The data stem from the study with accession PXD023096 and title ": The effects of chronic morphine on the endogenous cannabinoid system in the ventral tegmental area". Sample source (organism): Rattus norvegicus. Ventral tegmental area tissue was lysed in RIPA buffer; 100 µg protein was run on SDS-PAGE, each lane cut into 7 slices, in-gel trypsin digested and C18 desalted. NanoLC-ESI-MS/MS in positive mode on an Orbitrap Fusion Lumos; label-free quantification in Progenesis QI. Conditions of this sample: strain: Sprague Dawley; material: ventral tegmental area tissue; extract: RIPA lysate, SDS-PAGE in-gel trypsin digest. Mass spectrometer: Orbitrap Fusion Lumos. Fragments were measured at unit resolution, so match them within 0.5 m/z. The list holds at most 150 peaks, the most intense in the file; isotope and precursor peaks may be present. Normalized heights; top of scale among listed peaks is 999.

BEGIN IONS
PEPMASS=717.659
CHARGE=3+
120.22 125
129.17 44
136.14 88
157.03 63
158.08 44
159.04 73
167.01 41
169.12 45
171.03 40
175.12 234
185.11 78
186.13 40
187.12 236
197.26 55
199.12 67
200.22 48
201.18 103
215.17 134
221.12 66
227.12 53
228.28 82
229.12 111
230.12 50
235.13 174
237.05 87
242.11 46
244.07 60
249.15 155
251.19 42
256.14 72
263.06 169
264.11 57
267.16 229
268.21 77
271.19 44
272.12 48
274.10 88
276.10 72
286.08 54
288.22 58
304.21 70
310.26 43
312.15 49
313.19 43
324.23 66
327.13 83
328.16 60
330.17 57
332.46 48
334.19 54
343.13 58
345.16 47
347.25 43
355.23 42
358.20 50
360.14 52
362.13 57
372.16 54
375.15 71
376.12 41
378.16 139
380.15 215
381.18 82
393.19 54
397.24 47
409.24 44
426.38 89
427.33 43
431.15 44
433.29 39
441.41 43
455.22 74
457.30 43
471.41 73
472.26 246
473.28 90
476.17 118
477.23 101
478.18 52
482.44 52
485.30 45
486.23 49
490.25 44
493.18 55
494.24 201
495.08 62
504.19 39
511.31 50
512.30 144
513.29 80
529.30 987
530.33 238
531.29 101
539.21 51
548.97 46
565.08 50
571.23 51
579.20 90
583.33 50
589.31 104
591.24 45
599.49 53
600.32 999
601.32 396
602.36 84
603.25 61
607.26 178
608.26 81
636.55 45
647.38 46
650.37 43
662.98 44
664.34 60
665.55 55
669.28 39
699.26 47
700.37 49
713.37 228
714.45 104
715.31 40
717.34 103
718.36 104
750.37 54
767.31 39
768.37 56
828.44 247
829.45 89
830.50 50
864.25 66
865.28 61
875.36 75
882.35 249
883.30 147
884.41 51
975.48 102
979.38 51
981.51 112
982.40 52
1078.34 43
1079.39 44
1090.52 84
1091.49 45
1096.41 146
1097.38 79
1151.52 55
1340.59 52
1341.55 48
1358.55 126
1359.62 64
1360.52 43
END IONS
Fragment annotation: y1 175.12 | y2 288.22 | y3 455.22 | y3^2 228.28 | b2 267.16 | b3 380.15 | b4 494.24 | b5 607.26 | b6 664.34 | b7 767.31 | b8 882.35 | b9 981.51 | b10 1096.41 | b12 1358.55 | y2-NH3 271.19 | y5-H3PO4 511.31 | y5-H2O 591.24 | b2-H2O 249.15 | b3-H2O 362.13 | b4-H2O 476.17 | b5-H2O 589.31 | b4 M+1 495.08 | b5 M+1 608.26 | b8 M+1 883.30 | b9 M+1 982.40 | b10 M+1 1097.38 | b12 M+1 1359.62
Peptide: EHINLGCDVDFDIAGPS[+79.9663]IR (firm, 99%)
PTMs: phosphorylation on S17
Elemental formula: C89H140N25O33PS
Calculated mass: 2149.9504 Da
Explained intensity: 22%
Bonds covered: 13 of 18
Source protein: Non-selective voltage-gated ion channel VDAC1 (Vdac1, Q9Z2L0)
Residues whose order the peaks leave open: E1-H2, F11-D12, I13-P16